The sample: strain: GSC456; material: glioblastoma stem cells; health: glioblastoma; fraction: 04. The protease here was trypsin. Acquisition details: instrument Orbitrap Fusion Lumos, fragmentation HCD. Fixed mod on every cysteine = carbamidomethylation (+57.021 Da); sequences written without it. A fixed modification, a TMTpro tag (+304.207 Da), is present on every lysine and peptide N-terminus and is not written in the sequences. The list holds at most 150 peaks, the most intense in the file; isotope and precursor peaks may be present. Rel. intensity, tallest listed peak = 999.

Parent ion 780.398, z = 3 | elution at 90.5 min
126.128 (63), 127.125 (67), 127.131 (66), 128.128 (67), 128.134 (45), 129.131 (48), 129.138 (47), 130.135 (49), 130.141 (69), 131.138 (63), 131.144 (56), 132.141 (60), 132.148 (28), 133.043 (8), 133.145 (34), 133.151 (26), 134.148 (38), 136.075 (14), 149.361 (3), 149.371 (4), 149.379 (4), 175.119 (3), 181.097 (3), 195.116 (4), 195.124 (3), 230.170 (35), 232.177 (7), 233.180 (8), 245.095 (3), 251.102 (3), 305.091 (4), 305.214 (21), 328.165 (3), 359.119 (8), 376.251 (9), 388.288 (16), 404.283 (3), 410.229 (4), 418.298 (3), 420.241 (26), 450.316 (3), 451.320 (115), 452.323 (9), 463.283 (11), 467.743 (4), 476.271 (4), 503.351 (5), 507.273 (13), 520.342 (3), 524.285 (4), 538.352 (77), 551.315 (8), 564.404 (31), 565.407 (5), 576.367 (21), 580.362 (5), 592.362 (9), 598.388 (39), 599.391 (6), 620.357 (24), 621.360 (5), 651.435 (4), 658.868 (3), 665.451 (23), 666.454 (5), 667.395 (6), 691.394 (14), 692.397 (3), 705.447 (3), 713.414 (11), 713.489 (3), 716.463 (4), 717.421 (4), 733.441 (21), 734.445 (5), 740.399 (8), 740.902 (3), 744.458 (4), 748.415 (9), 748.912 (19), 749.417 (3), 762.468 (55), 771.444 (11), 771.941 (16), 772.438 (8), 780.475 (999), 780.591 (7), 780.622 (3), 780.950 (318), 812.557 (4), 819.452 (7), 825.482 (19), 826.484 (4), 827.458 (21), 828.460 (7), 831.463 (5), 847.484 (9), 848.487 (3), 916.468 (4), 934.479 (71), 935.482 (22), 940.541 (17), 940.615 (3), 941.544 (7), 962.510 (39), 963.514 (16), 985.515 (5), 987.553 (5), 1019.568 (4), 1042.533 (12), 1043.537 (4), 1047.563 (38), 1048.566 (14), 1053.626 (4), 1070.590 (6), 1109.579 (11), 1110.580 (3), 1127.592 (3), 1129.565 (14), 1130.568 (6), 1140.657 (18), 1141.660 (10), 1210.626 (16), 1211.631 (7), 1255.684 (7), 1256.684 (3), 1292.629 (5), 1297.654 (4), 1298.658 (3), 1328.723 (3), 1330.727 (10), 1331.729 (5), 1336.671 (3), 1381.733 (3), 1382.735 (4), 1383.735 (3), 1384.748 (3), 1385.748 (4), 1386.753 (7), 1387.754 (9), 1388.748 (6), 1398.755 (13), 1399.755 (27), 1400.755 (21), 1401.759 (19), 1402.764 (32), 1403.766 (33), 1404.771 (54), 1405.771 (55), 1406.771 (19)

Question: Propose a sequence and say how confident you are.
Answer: ASLN[+0.9840]GADIYSGCCTLK (prob. 99%)

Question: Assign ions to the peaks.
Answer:
451.320: y1
564.404: y2
665.451: y3
825.482: y4
985.515: y5
1042.533: y6
1129.565: y7
1292.629: y8
376.251: b1
463.283: b2
576.367: b3
691.394: b4
748.415: b5
819.452: b6
934.479: b7
1047.563: b8
1210.626: b9
1297.654: b10
916.468: b7-H2O
1336.671: b11-H2O
1019.568: a8
305.091: int. SGC
359.119: int. N[+0.9840]GAD
133.043: C(cam) immonium
136.075: Y immonium
305.214: tag ion
126.128: reporter
127.125: reporter
127.131: reporter
128.128: reporter
128.134: reporter
129.131: reporter
129.138: reporter
130.135: reporter
130.141: reporter
131.138: reporter
131.144: reporter
132.141: reporter
132.148: reporter
133.145: reporter
133.151: reporter
134.148: reporter
452.323: y1 isotope
565.407: y2 isotope
666.454: y3 isotope
692.397: b4 isotope
749.417: b5 isotope
826.484: y4 isotope
935.482: b7 isotope
1043.537: y6 isotope
1048.566: b8 isotope
1130.568: y7 isotope
1211.631: b9 isotope
1298.658: b10 isotope

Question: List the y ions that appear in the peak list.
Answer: y1, y2, y3, y4, y5, y6, y7 and y8.

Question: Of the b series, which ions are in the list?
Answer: b1, b2, b3, b4, b5, b6, b7, b8, b9 and b10.

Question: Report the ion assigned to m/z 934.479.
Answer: m/z 934.479 is b7: the first 7 residues (ASLNGAD), charge 1+.